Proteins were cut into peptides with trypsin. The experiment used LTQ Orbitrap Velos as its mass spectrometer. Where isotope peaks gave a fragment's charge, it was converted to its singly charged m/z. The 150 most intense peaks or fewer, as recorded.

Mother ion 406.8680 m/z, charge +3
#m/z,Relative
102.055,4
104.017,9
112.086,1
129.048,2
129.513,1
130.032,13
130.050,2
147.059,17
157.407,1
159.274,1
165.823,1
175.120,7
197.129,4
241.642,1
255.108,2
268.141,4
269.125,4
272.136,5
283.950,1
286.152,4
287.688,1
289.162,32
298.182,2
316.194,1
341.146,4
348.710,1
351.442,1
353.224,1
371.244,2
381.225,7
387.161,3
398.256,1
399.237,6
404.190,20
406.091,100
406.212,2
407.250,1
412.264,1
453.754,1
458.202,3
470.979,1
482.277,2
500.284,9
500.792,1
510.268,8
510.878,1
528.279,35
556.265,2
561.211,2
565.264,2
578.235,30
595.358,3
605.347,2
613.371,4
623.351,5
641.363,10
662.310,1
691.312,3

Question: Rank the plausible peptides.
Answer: ERLELC[Propionamide]DNR, confident, 99%

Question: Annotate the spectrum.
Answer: a1+ (102.06), imm R-NH3 (112.09), y1+ (175.12), b2-H2O+ (268.14), b2-NH3+ (269.13), y2-NH3+ (272.14), b2+ (286.15), y2+ (289.16), a3+ (371.24), b3-H2O+ (381.23), y3-NH3+ (387.16), b3+ (399.24), y3+ (404.19), a4+ (500.28), b4-H2O+ (510.27), b4+ (528.28), y4-NH3+ (561.21), y4+ (578.24), a5+ (613.37), b5-H2O+ (623.35), b5+ (641.36)

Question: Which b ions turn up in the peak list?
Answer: b2, b3, b4 and b5.

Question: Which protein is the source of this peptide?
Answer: Cytochrome b-c1 complex subunit 6, mitochondrial (Uqcrh, P99028), residues 46 to 54.

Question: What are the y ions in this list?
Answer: y1, y2, y3 and y4.

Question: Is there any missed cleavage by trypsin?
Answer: 1 altogether: after R2.